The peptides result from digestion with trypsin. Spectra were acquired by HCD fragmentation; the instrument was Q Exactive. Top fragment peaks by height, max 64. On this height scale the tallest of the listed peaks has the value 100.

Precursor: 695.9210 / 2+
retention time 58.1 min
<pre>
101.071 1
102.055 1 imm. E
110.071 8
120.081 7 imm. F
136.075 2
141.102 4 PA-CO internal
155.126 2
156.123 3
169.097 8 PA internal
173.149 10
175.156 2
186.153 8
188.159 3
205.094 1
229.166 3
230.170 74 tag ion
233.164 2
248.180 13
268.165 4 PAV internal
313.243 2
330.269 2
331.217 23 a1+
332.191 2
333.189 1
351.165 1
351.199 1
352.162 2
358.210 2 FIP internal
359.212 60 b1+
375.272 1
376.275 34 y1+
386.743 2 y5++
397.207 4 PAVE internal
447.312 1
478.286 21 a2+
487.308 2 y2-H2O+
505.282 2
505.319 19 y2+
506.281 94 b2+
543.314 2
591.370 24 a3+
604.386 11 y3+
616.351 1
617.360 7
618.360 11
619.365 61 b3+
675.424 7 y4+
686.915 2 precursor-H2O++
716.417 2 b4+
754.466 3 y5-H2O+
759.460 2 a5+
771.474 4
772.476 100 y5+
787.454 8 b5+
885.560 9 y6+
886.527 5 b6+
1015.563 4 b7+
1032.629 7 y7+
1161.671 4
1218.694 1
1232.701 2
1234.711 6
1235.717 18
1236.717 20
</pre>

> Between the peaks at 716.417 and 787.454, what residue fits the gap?
Peak-to-peak difference 71.037; matches alanine (A), residue mass 71.037.

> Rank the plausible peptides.
(+229.16)-EFIPAVEK(+229.16)
Assignment confidence: almost certain, 99%
Not ruled out: none close

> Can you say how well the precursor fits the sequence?
By calculation the m/z is 695.9210, which means an error of +0.1 ppm.

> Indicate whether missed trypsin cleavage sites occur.
No missed cleavages.